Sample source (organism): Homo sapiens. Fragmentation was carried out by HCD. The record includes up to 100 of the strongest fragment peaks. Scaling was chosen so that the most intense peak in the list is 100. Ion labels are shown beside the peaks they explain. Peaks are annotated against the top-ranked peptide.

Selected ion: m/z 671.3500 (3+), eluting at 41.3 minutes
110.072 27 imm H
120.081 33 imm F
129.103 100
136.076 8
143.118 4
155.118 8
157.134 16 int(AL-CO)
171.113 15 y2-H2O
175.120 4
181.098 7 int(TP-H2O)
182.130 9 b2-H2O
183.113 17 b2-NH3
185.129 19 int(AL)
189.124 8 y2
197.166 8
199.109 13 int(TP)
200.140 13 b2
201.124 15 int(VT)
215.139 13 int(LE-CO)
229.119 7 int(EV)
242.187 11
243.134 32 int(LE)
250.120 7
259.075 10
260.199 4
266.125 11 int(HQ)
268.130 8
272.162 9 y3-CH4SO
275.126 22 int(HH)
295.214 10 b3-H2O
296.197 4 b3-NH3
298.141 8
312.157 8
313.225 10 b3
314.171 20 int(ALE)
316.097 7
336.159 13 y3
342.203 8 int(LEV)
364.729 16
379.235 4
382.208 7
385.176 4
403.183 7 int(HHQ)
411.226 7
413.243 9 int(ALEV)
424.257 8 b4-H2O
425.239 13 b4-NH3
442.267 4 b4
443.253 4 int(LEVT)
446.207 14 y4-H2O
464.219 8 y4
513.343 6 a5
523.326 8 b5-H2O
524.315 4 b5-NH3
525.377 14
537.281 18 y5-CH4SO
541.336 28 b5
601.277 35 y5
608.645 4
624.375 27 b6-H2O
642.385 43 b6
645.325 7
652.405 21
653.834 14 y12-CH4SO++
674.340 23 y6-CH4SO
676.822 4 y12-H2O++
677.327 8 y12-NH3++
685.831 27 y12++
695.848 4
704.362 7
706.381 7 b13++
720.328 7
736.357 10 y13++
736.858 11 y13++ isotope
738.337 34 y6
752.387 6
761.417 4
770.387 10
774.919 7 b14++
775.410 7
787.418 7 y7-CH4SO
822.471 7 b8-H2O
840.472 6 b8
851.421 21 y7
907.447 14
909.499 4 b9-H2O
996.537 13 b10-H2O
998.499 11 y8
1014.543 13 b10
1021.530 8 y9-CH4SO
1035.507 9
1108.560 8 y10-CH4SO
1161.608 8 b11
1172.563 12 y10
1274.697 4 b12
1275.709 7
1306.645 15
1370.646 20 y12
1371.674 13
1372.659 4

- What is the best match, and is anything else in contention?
  1. KALEVTPTSSFLHHQM[+15.9949]GL (prob. 99%)

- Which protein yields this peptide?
  Interferon-induced protein with tetratricopeptide repeats 5 (IFIT5, Q13325), residues 274 to 291.